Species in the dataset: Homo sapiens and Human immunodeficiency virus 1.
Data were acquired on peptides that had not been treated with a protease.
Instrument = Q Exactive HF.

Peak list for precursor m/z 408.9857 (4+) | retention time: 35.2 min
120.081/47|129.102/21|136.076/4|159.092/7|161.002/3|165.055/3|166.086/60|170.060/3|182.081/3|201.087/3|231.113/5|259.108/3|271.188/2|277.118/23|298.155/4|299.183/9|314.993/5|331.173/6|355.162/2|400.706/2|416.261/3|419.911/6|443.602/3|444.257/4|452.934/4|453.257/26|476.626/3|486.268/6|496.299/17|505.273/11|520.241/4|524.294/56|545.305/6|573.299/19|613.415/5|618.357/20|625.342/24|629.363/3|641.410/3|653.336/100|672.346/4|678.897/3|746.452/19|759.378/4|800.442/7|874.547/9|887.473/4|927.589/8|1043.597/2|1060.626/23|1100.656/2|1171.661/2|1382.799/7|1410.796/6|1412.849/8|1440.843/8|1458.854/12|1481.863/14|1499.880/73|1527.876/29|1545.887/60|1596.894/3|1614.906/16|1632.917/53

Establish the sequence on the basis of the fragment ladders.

Neutral precursor mass: 1631.914 Da, from m/z 408.9857 at charge 4+.

y series, reading in from the C-terminus, initial value water plus a proton (19.018):
y(n) 505.273: +486.255 = residues not identified by this step
y(n) 618.357: +113.084 = L/I
y(n) 746.452: +128.095 = K
y(n) 874.547: +128.095 = K
y(n) 1060.626: +186.079 = W
y(n) 1458.854: +398.228 = residues not identified by this step
y(n) 1545.887: +87.033 = S
Delta (MH+ - last y): 87.03 = S

b ladder, read from the N-terminal end, beginning with a proton (1.007):
b(n) 331.173: +330.166 = residues not identified by this step
b(n) 444.257: +113.084 = L/I
b(n) 573.299: +129.042 = E
b(n) 759.378: +186.079 = W
b(n) 887.473: +128.095 = K
b(n) 1527.876: +640.403 = residues not identified by this step
Remaining mass between the last b ion and MH+ - H2O: 87.03 = S

The complement of y 1458.854 lies 156.10 from b 331.173: R
The complement of y 505.273 lies 399.22 from b 1527.876: residues not identified by this step

From these steps alone: SSRLEWKKL<gap 399.22>S. L stands for leucine or isoleucine, which have the same mass.

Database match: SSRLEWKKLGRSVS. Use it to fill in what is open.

399.22: GRSV, 399.223 by calculation
Its calculated mass is 1631.911 Da, and the precursor gives 1631.914.

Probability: 99%
Ion assignments: imm(W) at 159.092; b3 at 331.173; a4 at 416.261; b4 at 444.257; internal SRLE at 486.268; y5 at 505.273; a5 at 545.305; b5 at 573.299; y6 at 618.357; y7 at 746.452; b6 at 759.378; y8 at 874.547; b7 at 887.473; y9-NH3 at 1043.597; y9 at 1060.626; y10-H2O at 1171.661; b12-H2O at 1410.796; y12-H2O at 1440.843; y12 at 1458.854; a13 at 1499.880; b13 at 1527.876; y13 at 1545.887; precursor at 1632.917